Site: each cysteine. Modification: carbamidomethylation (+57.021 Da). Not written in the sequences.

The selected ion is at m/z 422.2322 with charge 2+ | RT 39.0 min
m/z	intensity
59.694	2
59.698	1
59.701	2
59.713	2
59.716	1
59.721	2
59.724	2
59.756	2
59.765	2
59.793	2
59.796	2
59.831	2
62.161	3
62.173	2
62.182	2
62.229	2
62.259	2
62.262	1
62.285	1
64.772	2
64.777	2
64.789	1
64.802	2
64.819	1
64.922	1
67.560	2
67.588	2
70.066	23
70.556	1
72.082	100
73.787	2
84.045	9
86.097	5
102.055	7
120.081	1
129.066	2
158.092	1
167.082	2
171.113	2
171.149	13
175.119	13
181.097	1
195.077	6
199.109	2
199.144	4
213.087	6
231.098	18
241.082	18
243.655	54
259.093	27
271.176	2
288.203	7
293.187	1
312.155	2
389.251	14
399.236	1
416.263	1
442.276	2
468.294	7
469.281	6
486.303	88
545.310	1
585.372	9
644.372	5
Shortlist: {"EEVPTIR": "99%"}
Modified residues: none
Calculated monoisotopic mass: 842.4498 Da
Mass error: +0.1 ppm
Matched intensity: 81%
Bond coverage: 5 of 6
Protein: Protein disulfide-isomerase (Pdi, P54399)
Location: 310-316
Taxon: Drosophila melanogaster
Stretches of unproven order: none
Peak annotations: 175.12 = y1+; 288.20 = y2+; 389.25 = y3+; 486.30 = y4+; 243.66 = y4++; 585.37 = y5+; 293.19 = y5++; 259.09 = b2+; 158.09 = y1-NH3+; 271.18 = y2-NH3+; 468.29 = y4-H2O+; 469.28 = y4-NH3+; 241.08 = b2-H2O+; 102.06 = a1+; 231.10 = a2+; 171.11 = int PT-CO; 181.10 = int PT-H2O; 199.11 = int PT; 70.07 = Imm-P; 72.08 = Imm-V; 84.05 = Imm-E-H2O; 86.10 = Imm-L/I

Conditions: Organism: Drosophila melanogaster. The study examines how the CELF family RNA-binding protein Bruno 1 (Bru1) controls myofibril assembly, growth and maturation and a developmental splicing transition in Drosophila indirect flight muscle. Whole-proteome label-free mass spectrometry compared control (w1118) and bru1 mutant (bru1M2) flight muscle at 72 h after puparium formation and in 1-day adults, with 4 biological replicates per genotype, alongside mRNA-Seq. Conditions of this sample: material: flight muscle. Proteins were cut into peptides with trypsin. Mass spectrometer Q Exactive HF, fragmentation HCD.